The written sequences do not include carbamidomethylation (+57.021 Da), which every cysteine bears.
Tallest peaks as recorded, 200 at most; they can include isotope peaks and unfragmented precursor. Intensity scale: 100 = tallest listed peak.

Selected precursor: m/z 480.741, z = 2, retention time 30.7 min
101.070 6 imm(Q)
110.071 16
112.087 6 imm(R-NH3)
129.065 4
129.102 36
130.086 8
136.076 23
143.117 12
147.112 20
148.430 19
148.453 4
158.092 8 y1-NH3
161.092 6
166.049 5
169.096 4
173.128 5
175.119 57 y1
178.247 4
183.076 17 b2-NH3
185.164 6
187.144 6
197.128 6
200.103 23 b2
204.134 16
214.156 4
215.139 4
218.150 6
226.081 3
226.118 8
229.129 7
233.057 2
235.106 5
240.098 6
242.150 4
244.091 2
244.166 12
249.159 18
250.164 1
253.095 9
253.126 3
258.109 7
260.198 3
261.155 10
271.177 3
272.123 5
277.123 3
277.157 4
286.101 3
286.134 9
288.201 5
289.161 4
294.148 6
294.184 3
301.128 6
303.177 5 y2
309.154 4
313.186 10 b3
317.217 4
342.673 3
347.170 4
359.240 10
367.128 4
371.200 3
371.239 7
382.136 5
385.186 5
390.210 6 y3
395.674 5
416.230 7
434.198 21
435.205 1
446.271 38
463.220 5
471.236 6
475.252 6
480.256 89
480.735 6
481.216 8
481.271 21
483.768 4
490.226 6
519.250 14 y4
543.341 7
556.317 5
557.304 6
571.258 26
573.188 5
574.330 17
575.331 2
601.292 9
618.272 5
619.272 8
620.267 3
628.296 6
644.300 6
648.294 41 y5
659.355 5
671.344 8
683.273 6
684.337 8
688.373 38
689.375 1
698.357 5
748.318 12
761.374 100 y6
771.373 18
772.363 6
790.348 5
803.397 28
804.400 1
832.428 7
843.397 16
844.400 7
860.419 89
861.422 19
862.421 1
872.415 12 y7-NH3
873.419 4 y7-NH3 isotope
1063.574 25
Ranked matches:
  AQLEESQR (99%)
Modified residues: none | Calculated mass: 959.4672 Da | Bond coverage: 6 of 7 | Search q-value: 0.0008 | Source protein: Mitochondrial import receptor subunit TOM22 homolog (g.9439, A0A1B6F4I6) | Measured neutral mass: 959.467 Da
Likely co-fragmented peptide: VGDNQSAIR, charge 2, m/z 480.25; its peaks: 272.123 b3, 288.201 y2, 359.240 y3, 446.271 y4, 574.330 y5, 688.373 y6, 803.397 y7, 860.419 y8

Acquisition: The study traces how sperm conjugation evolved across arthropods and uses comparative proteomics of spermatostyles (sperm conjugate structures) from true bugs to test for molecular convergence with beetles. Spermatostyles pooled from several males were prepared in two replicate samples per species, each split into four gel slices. Recorded for this sample: organism: Cuerna striata; material: spermatostyles (pooled from several males); extract: SDS-PAGE gel slice, in-gel tryptic digest; fraction: gel slice 3. Digest: trypsin. Spectra were acquired on Orbitrap Fusion Lumos.